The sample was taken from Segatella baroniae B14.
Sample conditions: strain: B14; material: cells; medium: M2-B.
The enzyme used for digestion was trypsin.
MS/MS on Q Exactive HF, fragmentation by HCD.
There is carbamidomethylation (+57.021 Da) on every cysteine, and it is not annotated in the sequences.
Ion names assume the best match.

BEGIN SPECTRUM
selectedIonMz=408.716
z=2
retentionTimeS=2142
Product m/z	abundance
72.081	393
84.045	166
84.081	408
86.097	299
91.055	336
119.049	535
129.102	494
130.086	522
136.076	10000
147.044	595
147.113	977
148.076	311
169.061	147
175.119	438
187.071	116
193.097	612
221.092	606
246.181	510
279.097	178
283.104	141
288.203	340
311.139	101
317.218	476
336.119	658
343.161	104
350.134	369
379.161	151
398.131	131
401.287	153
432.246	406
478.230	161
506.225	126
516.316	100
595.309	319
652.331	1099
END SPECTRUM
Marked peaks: 175.119 is y1+ | 288.203 is y2+ | 401.287 is y3+ | 516.316 is y4+ | 187.071 is b2+ | 169.061 is b2-H2O+ | 283.104 is b3-H2O+ | 398.131 is b4-H2O+ | 84.045 is imm. E-H2O | 86.097 is imm. L/I
Assignment: EGNDLIR
Confidence: 0.90
Runners-up: none
Elemental formula: C33H57N11O13
Monoisotopic mass: 815.4137 Da
Explained intensity: 9%
Bond coverage: 5 of 6
Residues the ladder does not order: E1-G2
Another precursor seems to contribute: YGYDAVK/2 at m/z 408.20, with 147.113 is y1+ | 221.092 is b2+ | 246.181 is y2+ | 317.218 is y3+ | 432.246 is y4+ | 595.309 is y5+ | 652.331 is y6+